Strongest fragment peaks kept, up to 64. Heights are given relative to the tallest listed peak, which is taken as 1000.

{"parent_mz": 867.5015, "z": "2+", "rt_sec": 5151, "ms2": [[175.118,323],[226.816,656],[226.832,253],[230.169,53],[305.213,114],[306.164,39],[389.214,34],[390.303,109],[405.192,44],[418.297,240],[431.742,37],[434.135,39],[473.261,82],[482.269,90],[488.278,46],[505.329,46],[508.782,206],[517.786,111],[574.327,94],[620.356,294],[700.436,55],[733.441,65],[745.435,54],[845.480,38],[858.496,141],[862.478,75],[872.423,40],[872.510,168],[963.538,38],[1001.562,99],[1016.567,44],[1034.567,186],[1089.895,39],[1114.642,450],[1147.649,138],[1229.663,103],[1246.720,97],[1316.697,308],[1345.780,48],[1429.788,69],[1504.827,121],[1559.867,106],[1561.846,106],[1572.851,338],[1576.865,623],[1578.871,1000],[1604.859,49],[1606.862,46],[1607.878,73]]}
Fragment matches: 175.118 (y1 +R) | 389.214 (y3 +VD) | 488.278 (y4 +V) | 700.436 (y6 +IV) | 872.510 (y8 +TA) | 1001.562 (y9 +E) | 1114.642 (y10 +L) | 1229.663 (y11 +D) | 1316.697 (y12 +S) | 418.297 (b1 +(tmtpro)-L) | 505.329 (b2 +S) | 620.356 (b3 +D) | 733.441 (b4 +L) | 862.478 (b5 +E) | 963.538 (b6 +T) | 1034.567 (b7 +A) | 1147.649 (b8 +I) | 1246.720 (b9 +V) | 1345.780 (b10 +V) | 1559.867 (b12 +VD) | 1016.567 (b7-H2O) | 390.303 (a1) | 858.496 (parent-H2O²⁺) | 305.213 (cleaved tag)
Plausible peptides:
* (tmtpro)-LSDLETAIVVVDR, almost certain, 99%
Modifications: a TMTpro tag on the N-terminus
Molecular formula: C70[13C]7H133N17[15N]2O25
Monoisotopic mass: 1732.9896 Da
Matched intensity: 44%
Bonds covered: 11 of 12
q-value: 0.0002
Order not fixed by the main ion series: V11-D12

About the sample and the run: Digestion of the proteins employed trypsin. The peptides were measured on Orbitrap Fusion Lumos.